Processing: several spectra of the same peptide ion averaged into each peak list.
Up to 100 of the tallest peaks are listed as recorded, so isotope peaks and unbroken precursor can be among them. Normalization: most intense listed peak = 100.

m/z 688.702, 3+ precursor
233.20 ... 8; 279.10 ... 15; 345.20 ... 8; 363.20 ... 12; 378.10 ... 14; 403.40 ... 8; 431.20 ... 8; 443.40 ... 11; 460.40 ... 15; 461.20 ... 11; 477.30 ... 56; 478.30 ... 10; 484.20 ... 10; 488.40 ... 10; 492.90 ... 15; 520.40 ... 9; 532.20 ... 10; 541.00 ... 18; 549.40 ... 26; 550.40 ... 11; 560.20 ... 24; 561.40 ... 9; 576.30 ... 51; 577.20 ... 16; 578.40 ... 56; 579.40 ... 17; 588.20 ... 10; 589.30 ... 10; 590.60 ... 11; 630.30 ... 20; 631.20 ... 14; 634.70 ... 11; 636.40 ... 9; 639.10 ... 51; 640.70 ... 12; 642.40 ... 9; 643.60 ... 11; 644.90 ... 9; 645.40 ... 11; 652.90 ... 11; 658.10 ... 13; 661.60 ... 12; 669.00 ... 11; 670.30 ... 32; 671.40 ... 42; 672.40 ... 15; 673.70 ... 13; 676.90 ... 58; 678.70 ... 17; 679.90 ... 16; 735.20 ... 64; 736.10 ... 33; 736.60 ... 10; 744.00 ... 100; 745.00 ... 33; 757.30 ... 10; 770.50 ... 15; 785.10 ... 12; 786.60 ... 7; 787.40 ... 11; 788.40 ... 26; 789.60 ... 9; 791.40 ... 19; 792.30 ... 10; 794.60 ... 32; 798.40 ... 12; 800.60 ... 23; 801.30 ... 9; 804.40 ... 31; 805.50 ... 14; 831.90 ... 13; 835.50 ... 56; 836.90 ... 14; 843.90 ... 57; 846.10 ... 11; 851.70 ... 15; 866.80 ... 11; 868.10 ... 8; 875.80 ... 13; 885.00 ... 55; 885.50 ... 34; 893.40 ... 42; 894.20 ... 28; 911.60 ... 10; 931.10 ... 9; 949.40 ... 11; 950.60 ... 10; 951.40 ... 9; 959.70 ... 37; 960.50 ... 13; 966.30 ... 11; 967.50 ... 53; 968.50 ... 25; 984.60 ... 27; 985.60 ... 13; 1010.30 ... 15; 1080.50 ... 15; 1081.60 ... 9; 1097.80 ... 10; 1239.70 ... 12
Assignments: 363.20 [y3 +DTK], 477.30 [y4 +N], 576.30 [y5 +V], 804.40 [y7 +DL], 967.50 [y8 +Y], 1080.50 [y9 +L], 541.00 [y9++], 590.60 [y10++ +V], 639.10 [y11++ +P], 744.00 [y13++ +PL], 800.60 [y14++ +L], 843.90 [y15++ +S], 893.40 [y16++ +V], 279.10 [b2 +YD], 378.10 [b3 +V], 233.20 [b4++ +S], 578.40 [b5 +L], 788.40 [b7 +PL], 885.50 [b8 +P], 984.60 [b9 +V], 492.90 [b9++], 549.40 [b10++ +L], 794.60 [b14++], 851.70 [b15++ +N], 959.70 [b17++ +DT], 671.40 [y6-H2O], 787.40 [y7-NH3], 345.20 [y3-H2O or y6++], 478.30 [y4 M+1], 577.20 [y5 M+1], 579.40 [b5 M+1], 789.60 [b7 M+1], 805.50 [y7 M+1], 968.50 [y8 M+1], 985.60 [b9 M+1], 1081.60 [y9 M+1]
Best candidate: YDVSLPLPVLYDLVNDTK (99%)
Modifications: none
Molecular formula: C96H150N20O30
Explained intensity: 50%
Backbone bonds with an ion: 13 of 17
Order not shown by the fragments: Y1-D2, P6-L7, D12-L13, D16-T17

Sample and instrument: Organism(s): Schizosaccharomyces pombe. The peptide ions were fragmented by CID. The fragment scans are low resolution (about ±0.5 m/z).